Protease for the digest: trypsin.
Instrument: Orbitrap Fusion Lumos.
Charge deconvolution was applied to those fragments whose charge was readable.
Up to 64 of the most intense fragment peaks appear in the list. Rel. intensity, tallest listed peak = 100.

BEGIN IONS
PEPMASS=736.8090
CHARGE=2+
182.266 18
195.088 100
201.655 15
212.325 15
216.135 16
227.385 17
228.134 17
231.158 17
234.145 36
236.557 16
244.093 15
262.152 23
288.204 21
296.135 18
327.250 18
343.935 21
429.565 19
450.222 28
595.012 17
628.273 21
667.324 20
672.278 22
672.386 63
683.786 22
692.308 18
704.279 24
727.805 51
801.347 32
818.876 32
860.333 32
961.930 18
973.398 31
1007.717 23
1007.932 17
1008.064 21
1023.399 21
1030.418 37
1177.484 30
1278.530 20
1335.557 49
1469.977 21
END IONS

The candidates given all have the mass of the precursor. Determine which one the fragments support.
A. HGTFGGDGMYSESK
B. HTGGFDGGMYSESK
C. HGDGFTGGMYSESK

(A)
For the b and y ions, the match counts are 13 for A, 10 for B and 9 for C.

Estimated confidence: 0.99
Interpreted peaks: {"b2": 195.09, "y2-H2O": 216.14, "y2": 234.15, "b3": 296.14, "y4": 450.22, "b7": 672.28, "precursor-H2O++": 727.81, "y7": 801.35, "b9": 860.33, "y9": 973.40, "b10": 1023.40, "y10": 1030.42, "y11": 1177.48, "y12": 1278.53, "y13": 1335.56}